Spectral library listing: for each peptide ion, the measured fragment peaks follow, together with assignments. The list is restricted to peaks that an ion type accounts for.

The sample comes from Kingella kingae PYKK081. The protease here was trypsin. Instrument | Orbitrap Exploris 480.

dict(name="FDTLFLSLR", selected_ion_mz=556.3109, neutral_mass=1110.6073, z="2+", mass_to_charge=[120.0809, 175.1191, 187.1439, 215.1385, 233.1658, 235.1074, 261.1614, 263.1032, 346.1405, 364.1506, 375.2358, 488.3194, 635.3881, 748.4709, 849.5191, 946.5354, 964.5386], relInt=[92, 13, 13, 7, 4, 23, 6, 37, 15, 18, 14, 29, 100, 38, 55, 7, 29], assignment=["imm(F)", "y1", "TL-CO internal", "TL internal", "LF-CO internal", "a2", "LF internal", "b2", "b3-H2O", "b3", "y3", "y4", "y5", "y6", "y7", "y8-H2O", "y8"])
Reliability: 0.99

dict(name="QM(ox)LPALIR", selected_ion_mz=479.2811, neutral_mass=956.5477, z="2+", mass_to_charge=[158.0923, 169.0975, 175.1189, 212.1039, 258.0899, 259.0747, 271.1782, 276.1023, 282.1814, 288.2039, 325.1892, 371.1769, 372.1605, 384.2631, 401.2878, 472.3266, 552.3508, 569.3774, 652.3452, 682.4617, 765.5027, 829.4877], relInt=[1, 2, 10, 2, 6, 28, 2, 5, 5, 2, 2, 3, 2, 1, 4, 8, 3, 100, 2, 33, 2, 2], assignment=["y1-NH3", "PA internal", "y1", "b2-CH4SO", "b2-H2O", "b2-NH3", "y2-NH3", "b2", "LPA internal", "y2", "b3-CH4SO", "b3-H2O", "b3-NH3", "y3-NH3", "y3", "y4", "y5-NH3", "y5", "b6-H2O", "y6", "y7-CH4SO", "y7"])
Reliability: 0.99